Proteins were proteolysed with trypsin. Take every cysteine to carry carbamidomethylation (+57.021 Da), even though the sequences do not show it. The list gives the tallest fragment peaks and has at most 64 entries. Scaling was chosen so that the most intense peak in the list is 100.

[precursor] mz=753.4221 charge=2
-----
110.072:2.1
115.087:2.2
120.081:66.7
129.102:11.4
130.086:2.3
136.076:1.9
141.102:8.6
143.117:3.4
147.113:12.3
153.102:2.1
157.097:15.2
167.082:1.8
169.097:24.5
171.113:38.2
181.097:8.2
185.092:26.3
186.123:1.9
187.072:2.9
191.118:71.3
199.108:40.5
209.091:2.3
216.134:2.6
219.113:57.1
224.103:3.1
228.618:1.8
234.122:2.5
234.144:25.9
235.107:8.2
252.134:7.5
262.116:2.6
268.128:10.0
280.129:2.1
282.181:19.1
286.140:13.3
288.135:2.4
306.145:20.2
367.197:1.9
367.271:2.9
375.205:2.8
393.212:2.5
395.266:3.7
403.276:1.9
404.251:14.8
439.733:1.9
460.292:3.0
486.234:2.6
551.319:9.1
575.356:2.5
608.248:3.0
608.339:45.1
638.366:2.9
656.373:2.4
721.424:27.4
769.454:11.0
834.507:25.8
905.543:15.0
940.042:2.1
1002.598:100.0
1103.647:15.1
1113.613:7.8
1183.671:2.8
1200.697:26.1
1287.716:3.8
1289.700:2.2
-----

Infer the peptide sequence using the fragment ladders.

For the precursor at m/z 753.4221 in charge state 2+, the neutral mass is 1504.830 Da.

y ions, from the C-terminus, starting at water plus a proton (19.018):
y1 147.113: +128.095 = K
y2 234.144: +87.031 = S
y4 404.251: +170.107 = a gap that could be A + V, or G + L/I
y5 551.319: +147.068 = F
y6 608.339: +57.020 = G
y7 721.424: +113.085 = L/I
y8 834.507: +113.083 = L/I
y9 905.543: +71.036 = A
y10 1002.598: +97.055 = P
y11 1103.647: +101.049 = T
y12 1200.697: +97.050 = P
How far from the last y ion to MH+? 305.14 = a gap, left open

b series, N-terminal residue first, counted from a proton (1.007):
b2 219.113: +218.106 = a gap that could be A + F
b3 306.145: +87.032 = S

Together the steps give [218.106]SPTPALLGF[170.107]SK, with each open stretch written as its mass. Mass does not tell L from I, so L stands for either.

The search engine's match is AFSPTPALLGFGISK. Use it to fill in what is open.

218.106 Da is AF, whose residues add up to 218.106.
170.107 Da is GI, whose residues add up to 170.106.
Whole peptide: calculated 1504.829 Da, measured 1504.830.

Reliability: 0.99
Matched peaks:
imm(F): 120.08
y1-H2O: 129.10
y1-NH3: 130.09
internal-PA-CO: 141.10
internal-LG-CO: 143.12
y1: 147.11
internal-SP-CO: 157.10
internal-SP-H2O: 167.08
internal-PA: 169.10
internal-LG: 171.11
internal-PT-H2O: 181.10
internal-SP: 185.09
a2: 191.12
internal-PT: 199.11
y2-H2O: 216.13
b2: 219.11
y2: 234.14
internal-FS: 235.11
internal-GFG: 262.12
internal-SPT-H2O: 268.13
internal-PAL: 282.18
internal-SPT: 286.14
b3-H2O: 288.14
b3: 306.15
internal-PTPA: 367.20
internal-LGFG: 375.21
internal-PALL: 395.27
y4: 404.25
b5-H2O: 486.23
y5: 551.32
y6: 608.34
y7: 721.42
y8: 834.51
y9: 905.54
y10: 1002.60
y11: 1103.65
y12-NH3: 1183.67
y12: 1200.70